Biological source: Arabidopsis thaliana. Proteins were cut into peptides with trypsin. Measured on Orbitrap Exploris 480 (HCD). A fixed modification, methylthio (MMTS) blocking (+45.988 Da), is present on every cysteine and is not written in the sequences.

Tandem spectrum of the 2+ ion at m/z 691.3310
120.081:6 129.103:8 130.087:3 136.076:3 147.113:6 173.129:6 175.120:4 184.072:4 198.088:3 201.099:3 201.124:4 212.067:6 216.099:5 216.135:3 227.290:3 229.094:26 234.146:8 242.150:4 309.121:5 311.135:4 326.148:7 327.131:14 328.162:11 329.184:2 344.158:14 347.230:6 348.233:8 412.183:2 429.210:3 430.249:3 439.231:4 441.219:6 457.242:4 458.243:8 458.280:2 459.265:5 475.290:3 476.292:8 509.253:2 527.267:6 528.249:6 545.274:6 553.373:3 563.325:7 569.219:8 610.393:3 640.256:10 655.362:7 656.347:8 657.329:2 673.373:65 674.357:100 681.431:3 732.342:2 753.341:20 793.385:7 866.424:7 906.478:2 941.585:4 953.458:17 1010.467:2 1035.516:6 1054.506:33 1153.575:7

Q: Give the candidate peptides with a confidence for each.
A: NNVTSIIAGCTSR, probability 99%

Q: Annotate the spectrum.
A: y1 at 175.120; a2 at 201.099; b2-NH3 at 212.067; b2 at 229.094; int. IAG at 242.150; b3-NH3 at 311.135; b3 at 328.162; b4-NH3 at 412.183; b4 at 429.210; y5 at 569.219; y6 at 640.256; y7 at 753.341; y8 at 866.424; y9 at 953.458; y10 at 1054.506; y11 at 1153.575

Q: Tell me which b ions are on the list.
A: b2, b3 and b4.

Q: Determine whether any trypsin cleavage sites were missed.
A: The peptide contains none.